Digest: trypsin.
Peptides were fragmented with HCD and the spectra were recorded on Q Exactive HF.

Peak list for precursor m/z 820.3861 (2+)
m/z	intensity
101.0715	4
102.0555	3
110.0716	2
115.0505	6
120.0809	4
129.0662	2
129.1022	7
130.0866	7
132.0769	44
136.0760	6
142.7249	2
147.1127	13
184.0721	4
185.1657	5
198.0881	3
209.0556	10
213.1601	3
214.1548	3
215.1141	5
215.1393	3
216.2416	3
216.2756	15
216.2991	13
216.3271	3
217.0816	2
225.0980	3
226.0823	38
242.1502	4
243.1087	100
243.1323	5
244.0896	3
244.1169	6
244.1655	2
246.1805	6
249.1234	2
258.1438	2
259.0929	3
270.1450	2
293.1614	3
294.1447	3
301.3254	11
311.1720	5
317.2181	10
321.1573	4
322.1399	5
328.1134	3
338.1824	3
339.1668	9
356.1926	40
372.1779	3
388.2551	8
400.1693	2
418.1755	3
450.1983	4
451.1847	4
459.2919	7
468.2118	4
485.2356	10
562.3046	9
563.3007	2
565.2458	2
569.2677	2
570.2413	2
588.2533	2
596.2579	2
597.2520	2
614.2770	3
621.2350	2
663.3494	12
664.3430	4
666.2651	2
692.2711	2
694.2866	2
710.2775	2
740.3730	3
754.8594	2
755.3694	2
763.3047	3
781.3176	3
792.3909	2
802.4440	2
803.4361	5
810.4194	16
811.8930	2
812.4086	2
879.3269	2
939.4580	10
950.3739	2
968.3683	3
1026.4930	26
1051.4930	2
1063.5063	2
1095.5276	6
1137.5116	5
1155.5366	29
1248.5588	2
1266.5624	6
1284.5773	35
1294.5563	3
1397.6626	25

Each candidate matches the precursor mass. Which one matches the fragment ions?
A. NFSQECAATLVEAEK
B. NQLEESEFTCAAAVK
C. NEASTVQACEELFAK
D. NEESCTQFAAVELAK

Option B: NQLEESEFTCAAAVK.

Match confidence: secure
Peak labels: 147.11 (y1), 246.18 (y2), 317.22 (y3), 388.26 (y4), 459.29 (y5), 562.30 (y6), 663.35 (y7), 810.42 (y8), 939.46 (y9), 1026.49 (y10), 1155.54 (y11), 1284.58 (y12), 1397.66 (y13), 243.11 (b2), 356.19 (b3), 485.24 (b4), 614.28 (b5), 129.10 (y1-H2O), 130.09 (y1-NH3), 569.27 (y11-H2O^2), 1266.56 (y12-H2O), 225.10 (b2-H2O), 226.08 (b2-NH3), 338.18 (b3-H2O), 339.17 (b3-NH3), 468.21 (b4-NH3), 597.25 (b5-NH3), 215.11 (a2), 214.15 (internal QL-CO), 215.14 (internal LE-CO), 217.08 (internal ES), 242.15 (internal QL), 243.13 (internal LE), 249.12 (internal FT), 259.09 (internal EE), 372.18 (internal LEE), 101.07 (imm(Q)), 102.06 (imm(E)), 120.08 (imm(F))